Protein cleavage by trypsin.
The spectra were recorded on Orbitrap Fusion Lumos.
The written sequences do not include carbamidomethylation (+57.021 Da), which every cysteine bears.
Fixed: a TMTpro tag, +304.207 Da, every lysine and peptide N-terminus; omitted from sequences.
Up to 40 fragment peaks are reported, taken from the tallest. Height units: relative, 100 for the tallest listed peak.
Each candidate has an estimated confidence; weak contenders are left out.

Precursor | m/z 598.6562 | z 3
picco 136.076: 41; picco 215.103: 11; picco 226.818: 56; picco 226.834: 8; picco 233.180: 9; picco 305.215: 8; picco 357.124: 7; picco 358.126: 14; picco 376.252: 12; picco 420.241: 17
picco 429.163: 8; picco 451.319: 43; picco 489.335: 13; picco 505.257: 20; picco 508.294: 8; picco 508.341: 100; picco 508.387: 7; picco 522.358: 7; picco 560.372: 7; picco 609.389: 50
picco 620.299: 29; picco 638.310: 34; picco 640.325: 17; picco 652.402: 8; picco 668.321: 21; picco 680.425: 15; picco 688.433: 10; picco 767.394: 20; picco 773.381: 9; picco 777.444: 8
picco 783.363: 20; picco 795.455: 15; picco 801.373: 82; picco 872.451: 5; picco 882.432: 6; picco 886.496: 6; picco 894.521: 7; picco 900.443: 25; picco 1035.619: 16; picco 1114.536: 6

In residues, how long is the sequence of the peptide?
Residues: 10.

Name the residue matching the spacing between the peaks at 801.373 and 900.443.
Difference 99.070, in line with valine (V) (residue mass 99.068).

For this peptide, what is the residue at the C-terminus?
The residue is lysine (K).

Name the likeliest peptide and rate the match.
DW(diox)YVVDATGK 0.90

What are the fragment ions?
{"136.076": "Y immonium", "215.103": "internal VD", "305.215": "tag ion", "420.241": "b1", "451.319": "y1", "508.341": "y2", "609.389": "y3", "620.299": "b2-H2O", "638.310": "b2", "680.425": "y4", "773.381": "a3", "777.444": "y5-H2O", "783.363": "b3-H2O", "795.455": "y5", "801.373": "b3", "872.451": "a4", "882.432": "b4-H2O", "894.521": "y6", "900.443": "b4", "1114.536": "b6"}

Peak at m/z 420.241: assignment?
The ion at m/z 420.241 is b1, corresponding to the first residue (D), charge 1+.

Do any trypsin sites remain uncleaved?
It has none.